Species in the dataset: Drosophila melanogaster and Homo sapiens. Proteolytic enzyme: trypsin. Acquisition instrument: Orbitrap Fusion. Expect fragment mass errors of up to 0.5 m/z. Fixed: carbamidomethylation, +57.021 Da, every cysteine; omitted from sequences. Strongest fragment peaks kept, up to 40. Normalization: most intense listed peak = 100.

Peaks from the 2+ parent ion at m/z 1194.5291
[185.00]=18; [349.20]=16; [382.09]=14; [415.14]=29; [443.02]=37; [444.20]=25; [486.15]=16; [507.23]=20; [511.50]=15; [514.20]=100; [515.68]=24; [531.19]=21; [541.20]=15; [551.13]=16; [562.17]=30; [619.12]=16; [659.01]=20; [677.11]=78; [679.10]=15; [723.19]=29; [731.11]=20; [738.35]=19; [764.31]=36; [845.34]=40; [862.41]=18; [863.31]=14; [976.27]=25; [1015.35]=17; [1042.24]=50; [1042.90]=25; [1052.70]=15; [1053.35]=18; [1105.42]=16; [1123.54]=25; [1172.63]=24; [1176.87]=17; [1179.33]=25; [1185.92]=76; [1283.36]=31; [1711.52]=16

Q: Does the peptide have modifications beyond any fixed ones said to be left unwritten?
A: No reportable modification.

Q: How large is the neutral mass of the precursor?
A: Applying (m/z − 1.00728) × 2 yields 2387.044 Da.

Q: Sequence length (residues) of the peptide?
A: Number of residues: 22.

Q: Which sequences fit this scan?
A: FSAHAYSVLEDDNSEESGTTTK (99%)

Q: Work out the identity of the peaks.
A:
349.20 y3+
507.23 y5+
723.19 y7+
1053.35 y10+
1283.36 y12+
1711.52 y16+
1042.24 y19++
443.02 b4+
514.20 b5+
677.11 b6+
764.31 b7+
976.27 b9+
1105.42 b10+
659.01 b6-H2O+
845.34 b8-H2O+
415.14 a4+
486.15 a5+

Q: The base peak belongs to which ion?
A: The peak at m/z 514.20 is b5+: the first 5 residues (FSAHA), charge 1+.

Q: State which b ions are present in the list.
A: b4, b5, b6, b7, b9 and b10.

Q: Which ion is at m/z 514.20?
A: Peak at m/z 514.20, assigned b5+: the first 5 residues (FSAHA), charge 1+.

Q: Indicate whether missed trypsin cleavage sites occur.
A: It has none.